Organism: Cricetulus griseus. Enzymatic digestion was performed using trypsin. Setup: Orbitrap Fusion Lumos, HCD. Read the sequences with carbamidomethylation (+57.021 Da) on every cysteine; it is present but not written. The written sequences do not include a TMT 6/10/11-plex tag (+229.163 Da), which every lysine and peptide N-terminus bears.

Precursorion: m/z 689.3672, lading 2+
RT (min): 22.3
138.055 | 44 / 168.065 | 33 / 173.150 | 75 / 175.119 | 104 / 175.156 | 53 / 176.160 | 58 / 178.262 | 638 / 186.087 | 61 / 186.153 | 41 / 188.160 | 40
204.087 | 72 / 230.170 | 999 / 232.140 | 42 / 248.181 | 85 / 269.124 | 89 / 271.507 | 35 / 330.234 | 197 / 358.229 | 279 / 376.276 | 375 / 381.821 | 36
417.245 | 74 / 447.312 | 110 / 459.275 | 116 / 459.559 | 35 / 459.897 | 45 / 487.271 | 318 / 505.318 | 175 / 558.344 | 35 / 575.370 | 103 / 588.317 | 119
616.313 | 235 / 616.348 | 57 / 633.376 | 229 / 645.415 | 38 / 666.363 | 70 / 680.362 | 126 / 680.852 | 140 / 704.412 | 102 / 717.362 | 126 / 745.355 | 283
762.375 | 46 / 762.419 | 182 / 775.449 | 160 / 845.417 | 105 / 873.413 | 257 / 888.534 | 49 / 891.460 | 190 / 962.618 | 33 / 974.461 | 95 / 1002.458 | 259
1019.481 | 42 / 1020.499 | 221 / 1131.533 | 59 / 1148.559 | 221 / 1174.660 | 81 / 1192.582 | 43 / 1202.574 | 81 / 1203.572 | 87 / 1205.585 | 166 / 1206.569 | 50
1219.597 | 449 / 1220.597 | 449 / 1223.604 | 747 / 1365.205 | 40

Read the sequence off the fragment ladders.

The neutral mass of the precursor (m/z 689.3672, 2+) is 1376.720 Da.

The y ladder begins at 19.018 (water plus a proton) and is read from the C-terminus:
y1 376.276: +357.258 = K(+229.16)
y2 505.318: +129.042 = E
y3 633.376: +128.058 = Q
y4 762.419: +129.043 = E
y5 891.460: +129.041 = E
y6 1020.499: +129.039 = E
Step from the final y ion to the whole peptide (MH+): 357.23 = Q with the terminal +229.16

Start at 1.007 (a proton) and follow the b series from the N-terminus:
b1 358.229: +357.222 = Q with the terminal +229.16
b2 487.271: +129.042 = E
b3 616.313: +129.042 = E
b4 745.355: +129.042 = E
b5 873.413: +128.058 = Q
b6 1002.458: +129.045 = E
From the end of the b ladder to the whole peptide (MH+, less water): 357.26 = K(+229.16)

The matching sequence is QEEEQEK, which has a calculated mass of 1376.719 Da.

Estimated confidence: very strong
Peaks accounted for: whole tag (230.170), a1 (330.234), b1 (358.229), y1 (376.276), a2 (459.275), b2 (487.271), y2 (505.318), a3 (588.317), b3 (616.313), y3-NH3 (616.348), y3 (633.376), p-H2O 2+ (680.362), p-NH3 2+ (680.852), a4 (717.362), b4 (745.355), y4 (762.419), a5 (845.417), b5 (873.413), y5 (891.460), a6 (974.461), b6 (1002.458), y6 (1020.499)